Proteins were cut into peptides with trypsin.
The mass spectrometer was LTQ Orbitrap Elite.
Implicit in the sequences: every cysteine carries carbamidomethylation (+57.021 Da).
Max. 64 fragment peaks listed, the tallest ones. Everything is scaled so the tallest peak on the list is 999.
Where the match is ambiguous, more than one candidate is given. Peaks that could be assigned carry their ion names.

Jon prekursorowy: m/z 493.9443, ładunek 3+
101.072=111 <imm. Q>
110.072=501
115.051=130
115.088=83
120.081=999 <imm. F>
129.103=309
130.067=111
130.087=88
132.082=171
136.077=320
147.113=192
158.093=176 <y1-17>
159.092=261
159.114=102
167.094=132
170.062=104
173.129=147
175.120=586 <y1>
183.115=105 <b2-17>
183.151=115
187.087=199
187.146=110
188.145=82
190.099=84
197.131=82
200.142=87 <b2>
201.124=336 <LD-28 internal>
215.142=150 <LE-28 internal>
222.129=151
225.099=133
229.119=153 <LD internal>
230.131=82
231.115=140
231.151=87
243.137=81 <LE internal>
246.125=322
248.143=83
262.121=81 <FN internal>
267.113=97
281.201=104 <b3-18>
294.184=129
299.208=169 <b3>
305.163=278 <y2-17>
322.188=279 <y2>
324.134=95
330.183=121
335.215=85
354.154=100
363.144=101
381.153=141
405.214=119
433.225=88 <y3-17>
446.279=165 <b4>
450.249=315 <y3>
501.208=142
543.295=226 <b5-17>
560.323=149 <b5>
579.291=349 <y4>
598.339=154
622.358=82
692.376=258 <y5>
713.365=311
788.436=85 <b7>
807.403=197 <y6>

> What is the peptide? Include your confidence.
1. KAVFNLDLEQFR - 99%

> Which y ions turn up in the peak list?
y1, y2, y3, y4, y5 and y6.

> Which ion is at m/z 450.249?
m/z 450.249 is identified as y3, representing the last 3 residues (QFR), charge 1+.